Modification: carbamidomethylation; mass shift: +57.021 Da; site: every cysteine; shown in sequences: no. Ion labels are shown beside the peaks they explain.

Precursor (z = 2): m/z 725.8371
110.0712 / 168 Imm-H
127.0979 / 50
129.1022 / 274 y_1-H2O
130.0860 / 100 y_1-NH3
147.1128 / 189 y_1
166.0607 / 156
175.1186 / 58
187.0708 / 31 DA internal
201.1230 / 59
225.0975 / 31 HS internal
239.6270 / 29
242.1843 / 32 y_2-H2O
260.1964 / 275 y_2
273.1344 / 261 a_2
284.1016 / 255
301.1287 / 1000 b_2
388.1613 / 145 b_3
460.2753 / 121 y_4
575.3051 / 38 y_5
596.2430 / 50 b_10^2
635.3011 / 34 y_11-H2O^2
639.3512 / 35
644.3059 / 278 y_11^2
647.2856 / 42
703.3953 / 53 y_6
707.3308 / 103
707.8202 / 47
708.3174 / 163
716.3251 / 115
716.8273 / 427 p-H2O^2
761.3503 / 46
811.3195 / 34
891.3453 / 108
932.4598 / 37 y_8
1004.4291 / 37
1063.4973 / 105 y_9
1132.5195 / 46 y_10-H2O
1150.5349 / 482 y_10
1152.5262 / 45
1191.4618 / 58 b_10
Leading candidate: YHSMNDKDAEIK
How sure: 99%
Explained intensity: 75% | Bonds covered: 9 of 11 | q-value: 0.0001 | Protein: Uncharacterized protein (GL50803_0017249, A8BAF5) | Position in protein: 1251-1262 | Organism: Giardia intestinalis

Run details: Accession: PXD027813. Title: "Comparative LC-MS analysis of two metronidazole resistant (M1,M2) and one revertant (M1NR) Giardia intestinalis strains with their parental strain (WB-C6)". The sample material stems from Giardia lamblia ATCC 50803. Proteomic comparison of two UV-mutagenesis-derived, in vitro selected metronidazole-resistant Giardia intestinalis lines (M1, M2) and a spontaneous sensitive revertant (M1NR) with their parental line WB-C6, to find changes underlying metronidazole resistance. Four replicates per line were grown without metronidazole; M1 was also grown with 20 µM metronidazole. The sample: material: trophozoite cells; medium: TYI-S-33; strain: WB-C6; genotype: parental, metronidazole sensitive. Protein cleavage by trypsin. The measurements used Q Exactive Plus as the mass spectrometer and HCD for fragmentation.